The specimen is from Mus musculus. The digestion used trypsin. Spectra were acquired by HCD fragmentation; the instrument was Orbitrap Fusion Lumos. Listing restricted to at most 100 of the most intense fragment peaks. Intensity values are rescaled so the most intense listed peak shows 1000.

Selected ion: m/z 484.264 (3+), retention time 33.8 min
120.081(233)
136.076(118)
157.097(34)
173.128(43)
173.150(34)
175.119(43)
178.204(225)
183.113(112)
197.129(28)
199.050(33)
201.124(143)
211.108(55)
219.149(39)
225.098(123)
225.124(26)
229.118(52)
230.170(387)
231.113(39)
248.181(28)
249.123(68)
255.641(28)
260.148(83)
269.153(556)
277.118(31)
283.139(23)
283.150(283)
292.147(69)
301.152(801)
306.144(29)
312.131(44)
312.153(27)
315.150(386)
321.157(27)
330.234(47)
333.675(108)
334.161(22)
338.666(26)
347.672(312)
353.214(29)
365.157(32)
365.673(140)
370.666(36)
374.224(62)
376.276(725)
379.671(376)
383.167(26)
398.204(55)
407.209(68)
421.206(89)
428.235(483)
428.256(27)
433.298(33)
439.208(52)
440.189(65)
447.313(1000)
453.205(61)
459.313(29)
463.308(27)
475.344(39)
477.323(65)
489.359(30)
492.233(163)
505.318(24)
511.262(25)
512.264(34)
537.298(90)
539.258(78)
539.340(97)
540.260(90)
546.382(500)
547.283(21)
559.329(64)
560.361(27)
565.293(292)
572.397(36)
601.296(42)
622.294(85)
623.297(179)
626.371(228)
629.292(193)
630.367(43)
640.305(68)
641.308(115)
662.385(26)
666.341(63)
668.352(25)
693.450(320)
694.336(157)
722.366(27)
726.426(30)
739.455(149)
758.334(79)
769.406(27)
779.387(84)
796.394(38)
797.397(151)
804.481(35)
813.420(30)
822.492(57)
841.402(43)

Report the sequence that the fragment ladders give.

The precursor sits at m/z 484.264 with charge 3+, so the neutral mass is 1449.770 Da.

y series, reading in from the C-terminus, initial value water plus a proton (19.018):
y1 376.276: +357.258 = K(+229.16)
y2 447.313: +71.037 = A
y3 546.382: +99.069 = V
y4 693.450: +147.068 = F
y5 822.492: +129.042 = E
From the last y ion to the whole peptide (MH+): 628.29 = an unassigned stretch

b series, read from the N-terminus, beginning at a proton (1.007):
b2 492.233: +491.226 = a gap that may be D + M(+15.99), or M + M, after taking off the terminal +229.16 (this step gives no order)
b3 629.292: +137.059 = H
b4 758.334: +129.042 = E

Putting the steps together: <gap 491.226>HEFVAK[+229.1629]. This is not a full sequence.

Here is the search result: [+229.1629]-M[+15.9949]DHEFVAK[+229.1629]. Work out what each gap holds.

[+229.1629]-M[+15.9949]D accounts for the 491.226 gap (calc. 491.225).
Peptide mass: 1449.769 Da (calculated).

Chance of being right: 0.99
Ions assigned: y2 = 447.313, y1 = 376.276, y3 = 546.382, b2-CH4SO = 428.235, cleaved tag = 230.170, b3²⁺ = 315.150, b4²⁺ = 379.671, y4 = 693.450, b3-CH4SO = 565.293, imm F = 120.081, b3 = 629.292, b2 = 492.233, b4-CH4SO = 694.336, b4 = 758.334, b5²⁺ = 453.205, y5 = 822.492, b5-CH4SO = 841.402, a3 = 601.296, b4-H2O²⁺ = 370.666, y5-H2O = 804.481, b3-H2O²⁺ = 306.144